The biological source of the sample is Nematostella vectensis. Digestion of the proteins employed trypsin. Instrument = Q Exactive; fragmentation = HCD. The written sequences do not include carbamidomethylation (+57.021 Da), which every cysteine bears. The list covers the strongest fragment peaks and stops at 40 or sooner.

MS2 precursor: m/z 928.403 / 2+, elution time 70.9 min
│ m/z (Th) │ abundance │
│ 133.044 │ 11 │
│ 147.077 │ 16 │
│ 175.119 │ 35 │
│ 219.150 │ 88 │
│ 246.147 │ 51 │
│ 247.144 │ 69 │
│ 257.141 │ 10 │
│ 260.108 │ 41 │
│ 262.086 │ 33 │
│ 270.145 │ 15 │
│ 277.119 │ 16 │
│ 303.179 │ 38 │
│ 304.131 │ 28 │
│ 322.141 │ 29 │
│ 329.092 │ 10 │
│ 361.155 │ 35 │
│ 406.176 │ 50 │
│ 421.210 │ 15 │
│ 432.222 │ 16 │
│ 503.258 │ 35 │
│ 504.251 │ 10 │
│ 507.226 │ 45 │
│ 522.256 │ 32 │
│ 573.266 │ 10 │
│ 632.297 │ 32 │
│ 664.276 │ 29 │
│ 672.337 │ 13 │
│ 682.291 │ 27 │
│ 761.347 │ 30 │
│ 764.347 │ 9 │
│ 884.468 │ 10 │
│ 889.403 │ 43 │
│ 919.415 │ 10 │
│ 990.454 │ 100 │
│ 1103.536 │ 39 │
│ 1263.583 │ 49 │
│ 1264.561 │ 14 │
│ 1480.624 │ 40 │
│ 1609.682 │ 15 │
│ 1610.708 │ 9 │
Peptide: VFEGCCLTQEEAEQR (0.90)
PTMs: only the fixed ones
Formula: C75H118N22O29S2
Intensity explained: 54%
Cleavages seen: 12 of 14
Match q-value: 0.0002
Neutral mass: 1854.791 Da
Order not shown by the fragments: V1-F2, G4-C5
Matched peaks: 133.04 [C(cam) immonium], 175.12 [y(1)], 219.15 [a(2)], 247.14 [b(2)], 277.12 [int. FE], 303.18 [y(2)], 432.22 [y(3)], 503.26 [y(4)], 632.30 [y(5)], 761.35 [y(6)], 889.40 [y(7)], 990.45 [y(8)], 1103.54 [y(9)], 1263.58 [y(10)], 1480.62 [y(12)], 1609.68 [y(13)]